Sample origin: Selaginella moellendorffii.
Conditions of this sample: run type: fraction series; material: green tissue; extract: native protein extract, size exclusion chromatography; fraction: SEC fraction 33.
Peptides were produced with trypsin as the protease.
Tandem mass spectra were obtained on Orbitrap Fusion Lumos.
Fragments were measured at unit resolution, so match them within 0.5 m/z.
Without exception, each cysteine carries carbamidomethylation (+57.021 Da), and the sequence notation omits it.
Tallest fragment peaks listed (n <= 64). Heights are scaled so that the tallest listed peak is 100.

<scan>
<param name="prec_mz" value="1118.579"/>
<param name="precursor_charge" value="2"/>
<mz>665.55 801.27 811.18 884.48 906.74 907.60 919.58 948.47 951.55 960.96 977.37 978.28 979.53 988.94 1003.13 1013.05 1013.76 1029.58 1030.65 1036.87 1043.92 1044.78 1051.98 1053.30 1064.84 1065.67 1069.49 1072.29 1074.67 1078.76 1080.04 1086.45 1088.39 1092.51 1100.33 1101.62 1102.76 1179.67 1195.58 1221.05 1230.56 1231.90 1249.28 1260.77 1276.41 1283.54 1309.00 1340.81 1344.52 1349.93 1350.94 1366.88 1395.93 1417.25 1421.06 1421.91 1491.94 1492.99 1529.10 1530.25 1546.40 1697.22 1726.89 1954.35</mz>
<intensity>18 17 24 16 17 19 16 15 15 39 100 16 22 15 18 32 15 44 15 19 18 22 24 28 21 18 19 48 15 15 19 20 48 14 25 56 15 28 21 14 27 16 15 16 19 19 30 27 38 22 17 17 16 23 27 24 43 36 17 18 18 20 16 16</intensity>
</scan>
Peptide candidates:
  LNELAGFAANTEVQIFEEIK (confidence 90%)
PTMs: none
Formula: C101H158N24O33
Intensity explained: 15%
What each peak is:
665.55 → y5
906.74 → y7
1231.90 → b12
1349.93 → y11
1350.94 → y11 M+1
1421.06 → y12
1421.91 → y12 M+1
1491.94 → y13
1492.99 → y13 M+1